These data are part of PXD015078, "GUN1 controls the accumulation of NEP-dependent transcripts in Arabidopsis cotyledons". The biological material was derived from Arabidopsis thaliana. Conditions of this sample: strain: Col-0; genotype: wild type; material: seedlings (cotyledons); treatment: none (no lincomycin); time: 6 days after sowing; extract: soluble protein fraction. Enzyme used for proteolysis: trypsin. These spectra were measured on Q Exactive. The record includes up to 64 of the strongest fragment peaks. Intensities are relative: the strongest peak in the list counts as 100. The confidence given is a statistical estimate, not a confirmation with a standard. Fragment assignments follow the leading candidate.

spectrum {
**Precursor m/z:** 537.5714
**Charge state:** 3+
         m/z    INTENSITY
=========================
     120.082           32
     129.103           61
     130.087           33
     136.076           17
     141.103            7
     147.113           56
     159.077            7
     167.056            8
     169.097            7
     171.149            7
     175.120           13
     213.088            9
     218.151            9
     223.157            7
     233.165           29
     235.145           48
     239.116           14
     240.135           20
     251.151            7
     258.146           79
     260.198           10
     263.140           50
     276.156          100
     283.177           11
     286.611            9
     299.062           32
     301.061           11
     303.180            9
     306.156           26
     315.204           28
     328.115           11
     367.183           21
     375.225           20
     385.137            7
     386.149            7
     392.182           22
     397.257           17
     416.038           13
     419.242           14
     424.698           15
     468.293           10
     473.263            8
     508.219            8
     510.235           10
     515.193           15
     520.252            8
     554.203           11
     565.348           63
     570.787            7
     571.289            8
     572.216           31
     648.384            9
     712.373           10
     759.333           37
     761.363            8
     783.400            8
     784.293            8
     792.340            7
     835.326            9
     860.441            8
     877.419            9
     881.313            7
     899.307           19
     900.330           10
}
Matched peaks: y1 +K = 147.113, y2 +I = 260.198, y3 +H = 397.257, y4 +A = 468.293, y5 +P = 565.348, y5^2 = 283.177, y6 +M[Oxidation] = 712.373, y9^2 +PDD = 520.252, b2 +HT = 239.116, b3 +M[Oxidation] = 386.149, b4 +E = 515.193, b5 +G = 572.216, b5^2 = 286.611, b7 +PD = 784.293, y1-H2O = 129.103, y1-NH3 = 130.087, y6-CH4SO = 648.384, b5-CH4SO = 508.219, b5-H2O = 554.203, b8-CH4SO = 835.326, b8-H2O = 881.313, int PAH = 306.156, int PDD = 328.115, int GPDD = 385.137, int PAHI = 419.242
Candidates:
- HTM[Oxidation]EGPDDM[Oxidation]PAHIK: high, 99%
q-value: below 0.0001; Neutral mass: 1609.692 Da; Order not shown by the fragments: H1-T2, P6-D7